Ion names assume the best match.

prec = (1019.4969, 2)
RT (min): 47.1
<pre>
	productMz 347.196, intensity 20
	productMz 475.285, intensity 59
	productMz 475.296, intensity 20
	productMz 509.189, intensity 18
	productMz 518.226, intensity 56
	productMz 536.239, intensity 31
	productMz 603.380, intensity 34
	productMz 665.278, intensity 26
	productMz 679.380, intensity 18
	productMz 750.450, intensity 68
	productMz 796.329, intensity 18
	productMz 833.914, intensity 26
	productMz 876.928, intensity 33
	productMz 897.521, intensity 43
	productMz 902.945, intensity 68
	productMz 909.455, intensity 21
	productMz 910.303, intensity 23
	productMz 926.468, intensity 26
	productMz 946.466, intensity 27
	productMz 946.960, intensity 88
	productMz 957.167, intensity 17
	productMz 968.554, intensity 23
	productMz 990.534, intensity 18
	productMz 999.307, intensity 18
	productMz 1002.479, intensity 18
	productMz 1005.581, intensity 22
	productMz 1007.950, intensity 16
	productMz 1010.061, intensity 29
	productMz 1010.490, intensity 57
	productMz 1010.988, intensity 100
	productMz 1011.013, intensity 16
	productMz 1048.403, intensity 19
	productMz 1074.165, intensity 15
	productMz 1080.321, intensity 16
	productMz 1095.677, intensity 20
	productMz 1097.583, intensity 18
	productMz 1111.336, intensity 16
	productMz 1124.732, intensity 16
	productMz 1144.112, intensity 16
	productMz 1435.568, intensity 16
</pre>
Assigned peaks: y3 +LSQ = 347.196, y4 +K = 475.285, y5 +K = 603.380, y6 +F = 750.450, y7 +F = 897.521, y8 +A = 968.554, y9 +E = 1097.583, y14^2 = 876.928, y15^2 +V = 926.468, b5 = 536.239, b6 +E = 665.278, b15^2 = 902.945, b16^2 +S = 946.466, b5-18 = 518.226, parent-18^2 = 1010.490, parent-17^2 = 1010.988, internal-SYEE = 509.189
Peptide matches:
1. GEVSYEEFEAFFKKLSQ, probability 0.99
Formula: C95H136N20O30 | Theoretical neutral mass: 2036.9731 Da | Precursor mass error: +3.0 ppm | Intensity explained: 59% | Cleavages seen: 13 of 16 | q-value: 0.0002 | Species: Mus musculus | Order taken from the database: G1-E2, S4-Y5, E7-F8

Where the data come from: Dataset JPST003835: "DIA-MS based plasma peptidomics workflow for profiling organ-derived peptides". The sample derives from Mus musculus. The spectra come from peptides that were not subjected to protease digestion. Recorded on timsTOF HT.